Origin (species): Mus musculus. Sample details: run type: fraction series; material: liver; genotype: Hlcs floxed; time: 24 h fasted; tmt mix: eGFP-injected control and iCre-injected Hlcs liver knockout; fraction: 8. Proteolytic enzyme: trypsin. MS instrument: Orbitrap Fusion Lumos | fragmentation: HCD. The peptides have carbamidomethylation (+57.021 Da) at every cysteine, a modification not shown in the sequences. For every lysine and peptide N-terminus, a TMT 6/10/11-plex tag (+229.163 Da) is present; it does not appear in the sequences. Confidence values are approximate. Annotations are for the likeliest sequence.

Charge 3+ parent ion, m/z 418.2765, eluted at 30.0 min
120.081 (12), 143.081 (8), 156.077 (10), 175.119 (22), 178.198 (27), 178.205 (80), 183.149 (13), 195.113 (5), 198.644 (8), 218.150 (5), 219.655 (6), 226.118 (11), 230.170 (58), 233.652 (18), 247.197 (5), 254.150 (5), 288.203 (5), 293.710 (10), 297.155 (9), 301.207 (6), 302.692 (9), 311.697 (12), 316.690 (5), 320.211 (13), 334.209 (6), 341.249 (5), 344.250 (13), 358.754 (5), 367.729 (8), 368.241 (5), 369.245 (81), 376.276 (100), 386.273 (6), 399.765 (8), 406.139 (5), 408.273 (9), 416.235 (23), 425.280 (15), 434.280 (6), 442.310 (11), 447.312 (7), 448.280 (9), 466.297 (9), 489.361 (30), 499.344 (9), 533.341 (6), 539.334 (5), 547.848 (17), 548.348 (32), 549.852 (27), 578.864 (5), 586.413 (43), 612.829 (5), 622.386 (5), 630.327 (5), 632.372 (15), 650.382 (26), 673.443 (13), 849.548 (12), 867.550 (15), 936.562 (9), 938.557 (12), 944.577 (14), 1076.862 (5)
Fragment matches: 376.276 -> y1, 489.361 -> y2, 586.413 -> y3, 293.710 -> y3 2+, 673.443 -> y4, 867.550 -> y6, 434.280 -> y6 2+, 386.273 -> b1, 334.209 -> b4 2+, 849.548 -> y6-H2O, 466.297 -> b2-NH3, 233.652 -> b2-NH3 2+, 650.382 -> b4-NH3, 230.170 -> intact tag
Putative peptide: RPPSPIK
Estimated confidence: good
Formula: C52[13C]8H103N13[15N]2O13
Monoisotopic mass: 1251.8069 Da
Cleavages seen: 5 of 6
Observed mass: 1251.808 Da
Order not fixed by the main ion series: none